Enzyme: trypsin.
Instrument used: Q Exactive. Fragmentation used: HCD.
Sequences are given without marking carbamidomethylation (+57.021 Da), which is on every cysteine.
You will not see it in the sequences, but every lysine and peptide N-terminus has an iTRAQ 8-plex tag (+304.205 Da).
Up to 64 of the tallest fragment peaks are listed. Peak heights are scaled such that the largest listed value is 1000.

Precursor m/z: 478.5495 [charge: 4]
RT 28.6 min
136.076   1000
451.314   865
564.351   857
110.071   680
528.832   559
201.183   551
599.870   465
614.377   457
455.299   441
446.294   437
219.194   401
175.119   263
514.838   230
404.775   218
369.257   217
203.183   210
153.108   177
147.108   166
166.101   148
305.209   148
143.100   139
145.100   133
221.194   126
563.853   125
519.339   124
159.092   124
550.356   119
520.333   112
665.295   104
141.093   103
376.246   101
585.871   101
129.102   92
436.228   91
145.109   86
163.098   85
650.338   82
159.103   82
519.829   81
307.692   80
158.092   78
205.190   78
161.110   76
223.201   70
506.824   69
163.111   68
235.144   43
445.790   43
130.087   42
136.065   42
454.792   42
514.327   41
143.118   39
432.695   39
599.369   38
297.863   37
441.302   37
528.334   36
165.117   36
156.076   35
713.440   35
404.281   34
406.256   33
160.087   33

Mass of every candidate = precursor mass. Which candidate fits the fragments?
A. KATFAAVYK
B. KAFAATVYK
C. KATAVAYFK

Select A (KATFAAVYK). The b and y ion matches total 10 for A, 7 for B and 4 for C.

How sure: 0.99
Peak assignments:
451.31: y1
614.38: y2
307.69: y2(2+)
713.44: y3
369.26: b1(2+)
404.78: b2(2+)
455.30: b3(2+)
528.83: b4(2+)
564.35: b5(2+)
599.87: b6(2+)
446.29: b3-18(2+)
519.83: b4-18(2+)
136.08: Imm-Y
305.21: intact tag